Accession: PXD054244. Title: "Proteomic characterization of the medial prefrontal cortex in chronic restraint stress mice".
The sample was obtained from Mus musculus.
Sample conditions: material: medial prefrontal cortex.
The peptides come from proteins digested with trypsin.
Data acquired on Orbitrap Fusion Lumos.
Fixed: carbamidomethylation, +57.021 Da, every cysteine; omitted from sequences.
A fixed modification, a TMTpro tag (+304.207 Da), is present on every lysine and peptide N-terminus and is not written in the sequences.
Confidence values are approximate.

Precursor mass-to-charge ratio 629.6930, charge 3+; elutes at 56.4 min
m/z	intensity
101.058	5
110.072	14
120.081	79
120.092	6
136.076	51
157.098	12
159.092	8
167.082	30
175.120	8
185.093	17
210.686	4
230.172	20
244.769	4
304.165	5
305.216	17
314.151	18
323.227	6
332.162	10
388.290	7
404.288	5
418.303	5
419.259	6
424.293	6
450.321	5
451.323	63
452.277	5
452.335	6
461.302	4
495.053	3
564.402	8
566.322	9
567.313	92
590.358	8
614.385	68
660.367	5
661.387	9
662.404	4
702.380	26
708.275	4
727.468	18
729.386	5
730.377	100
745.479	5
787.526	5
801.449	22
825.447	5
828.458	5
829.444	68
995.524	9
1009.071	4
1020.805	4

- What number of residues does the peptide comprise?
  Residues: 10.

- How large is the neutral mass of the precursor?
  The calculation (m/z − 1.00728) × 3 returns 1886.057 Da.

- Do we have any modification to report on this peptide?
  No.

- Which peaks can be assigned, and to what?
  y1 +K = 451.323; y2 +Y = 614.385; y3 +L = 727.468; b2 +FD = 567.313; b3 +Y = 730.377; b4 +V = 829.444; b6-H2O = 995.524; a1 = 424.293; a3 = 702.380; a4 = 801.449; int(PS-CO) = 157.098; int(PS-H2O) = 167.082; int(PS) = 185.093; int(PSF-H2O) = 314.151; int(PSF) = 332.162; F immonium = 120.081; Y immonium = 136.076; tag ion = 305.216

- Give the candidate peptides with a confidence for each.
  FDYVPSFLYK
P(correct): 0.99
Runners-up: -

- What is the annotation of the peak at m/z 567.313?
  The identity of the m/z 567.313 peak is b2: the first 2 residues (FD), charge 1+.

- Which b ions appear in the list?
  b2, b3 and b4.